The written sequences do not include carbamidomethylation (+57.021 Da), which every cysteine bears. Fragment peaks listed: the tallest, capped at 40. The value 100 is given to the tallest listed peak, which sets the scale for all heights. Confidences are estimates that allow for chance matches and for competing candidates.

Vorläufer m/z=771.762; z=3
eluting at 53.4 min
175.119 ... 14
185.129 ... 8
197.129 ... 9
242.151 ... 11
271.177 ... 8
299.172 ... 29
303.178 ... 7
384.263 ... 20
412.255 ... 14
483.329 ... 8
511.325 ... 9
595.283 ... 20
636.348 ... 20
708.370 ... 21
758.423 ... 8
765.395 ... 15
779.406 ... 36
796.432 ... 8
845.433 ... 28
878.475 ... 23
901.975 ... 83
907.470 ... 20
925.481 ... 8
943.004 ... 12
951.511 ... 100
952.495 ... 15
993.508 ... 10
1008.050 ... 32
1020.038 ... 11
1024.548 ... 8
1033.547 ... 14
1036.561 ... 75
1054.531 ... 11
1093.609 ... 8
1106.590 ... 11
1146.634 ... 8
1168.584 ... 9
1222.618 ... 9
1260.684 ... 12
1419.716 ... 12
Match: GALGLVINRPTDIDLESLFNR
Reliability: confident
Modified residues: none
Elemental formula: C102H169N29O32
Cleavages seen: 12 of 20
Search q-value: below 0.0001
Precursor neutral mass: 2312.264 Da
Fragment matches: y1 (175.119) | int. AL (185.129) | b3 (242.151) | a4 (271.177) | b4 (299.172) | a5 (384.263) | b5 (412.255) | a6 (483.329) | b6 (511.325) | y5 (636.348) | y6 (765.395) | y13-H2O++ (779.406) | y14++ (845.433) | y7 (878.475) | y15++ (901.975) | y16-NH3++ (943.004) | y16++ (951.511) | y8 (993.508) | y17++ (1008.050) | y18++ (1036.561) | y9 (1106.590) | y12 (1419.716)
Another precursor seems to contribute: AGFPPIHLAEINFQALYEQR [z=3] - y2 (303.178) | y4 (595.283) | y5 (708.370) | y7 (907.470) | b10 (1033.547) | y8 (1054.531) | b11 (1146.634) | y9 (1168.584) | b12 (1260.684)

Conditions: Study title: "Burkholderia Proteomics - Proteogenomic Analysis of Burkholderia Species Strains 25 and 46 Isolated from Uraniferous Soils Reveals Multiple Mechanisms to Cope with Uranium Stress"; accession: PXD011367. Sample: Burkholderia sp. H5.7(2011). The sample: strain: SRS-46; genome: SAMN08567954; material: cells; treatment: uranyl nitrate; dose: 1000 µM uranium; time: 1 day; medium: 4 M medium with 0.04% yeast extract. The digestion used trypsin. Recorded on Q Exactive.